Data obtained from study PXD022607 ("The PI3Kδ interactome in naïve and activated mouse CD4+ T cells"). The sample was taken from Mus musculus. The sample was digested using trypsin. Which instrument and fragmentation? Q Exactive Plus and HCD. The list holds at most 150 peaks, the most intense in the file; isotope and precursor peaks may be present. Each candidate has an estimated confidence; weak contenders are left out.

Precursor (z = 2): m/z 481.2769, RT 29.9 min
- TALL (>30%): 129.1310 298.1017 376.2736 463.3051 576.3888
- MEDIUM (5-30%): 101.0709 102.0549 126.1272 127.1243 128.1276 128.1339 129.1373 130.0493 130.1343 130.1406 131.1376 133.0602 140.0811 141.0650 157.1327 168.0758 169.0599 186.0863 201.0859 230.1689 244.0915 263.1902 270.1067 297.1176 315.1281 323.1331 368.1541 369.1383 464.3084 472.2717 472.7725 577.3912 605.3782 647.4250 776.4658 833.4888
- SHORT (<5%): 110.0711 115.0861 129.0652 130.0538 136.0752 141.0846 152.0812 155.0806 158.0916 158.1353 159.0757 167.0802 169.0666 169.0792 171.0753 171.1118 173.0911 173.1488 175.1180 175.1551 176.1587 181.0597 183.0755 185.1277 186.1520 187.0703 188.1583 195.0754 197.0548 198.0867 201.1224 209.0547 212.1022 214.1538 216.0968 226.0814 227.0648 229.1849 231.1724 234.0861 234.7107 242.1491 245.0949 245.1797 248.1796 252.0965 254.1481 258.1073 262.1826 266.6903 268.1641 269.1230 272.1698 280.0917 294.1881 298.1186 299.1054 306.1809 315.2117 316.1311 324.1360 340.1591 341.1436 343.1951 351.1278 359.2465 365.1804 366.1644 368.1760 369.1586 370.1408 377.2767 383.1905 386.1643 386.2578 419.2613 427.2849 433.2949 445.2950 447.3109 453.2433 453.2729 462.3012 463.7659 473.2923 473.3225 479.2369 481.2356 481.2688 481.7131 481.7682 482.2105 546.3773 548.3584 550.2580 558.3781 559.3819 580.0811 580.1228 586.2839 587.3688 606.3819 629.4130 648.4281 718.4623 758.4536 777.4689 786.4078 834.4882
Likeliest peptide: QGEALSK(tmt)
Estimated probability: 0.99
Calculated monoisotopic mass: 960.5443 Da
Backbone bonds with an ion: 6 of 6
Order taken from the database: none
Annotation: a1 = 101.07; imm. E = 102.05; reporter = 126.13; reporter = 127.12; reporter = 128.13; reporter = 128.13; reporter = 129.13; reporter = 129.14; reporter = 130.13; reporter = 130.14; reporter = 131.14; int AL-CO = 157.13; a2 = 158.09; int AL-CO 13C = 158.14; int GE-CO = 159.08; b2-H2O = 168.08; b2-NH3 = 169.06; b2-H2O 13C = 169.08; int EA-CO = 173.09; int EA-H2O = 183.08; int AL = 185.13; b2 = 186.09; int GE = 187.07; int EA = 201.09; int LS = 201.12; tag ion = 230.17; tag ion 13C = 231.17; int GEA = 258.11; b3-H2O = 297.12; b3-NH3 = 298.10; b3-H2O 13C = 298.12; b3-NH3 13C = 299.11; b3 = 315.13; y4-H2O++ = 315.21; b3 13C = 316.13; y1-NH3 = 359.25; b4-H2O = 368.15; b4-NH3 = 369.14; b4-H2O 13C = 369.16; b4-NH3 13C = 370.14; y1 = 376.27; y1 13C = 377.28; b4 = 386.16; y2-H2O = 445.30; y2 = 463.31; y2 13C = 464.31; precursor-H2O++ = 472.27; precursor-H2O++ 13C = 472.77; y3-H2O = 558.38; y3-H2O 13C = 559.38; y3 = 576.39; y3 13C = 577.39; b6 = 586.28; y4-H2O = 629.41; y4 = 647.43; y4 13C = 648.43; y5-H2O = 758.45; y5 = 776.47; y5 13C = 777.47; y6 = 833.49; y6 13C = 834.49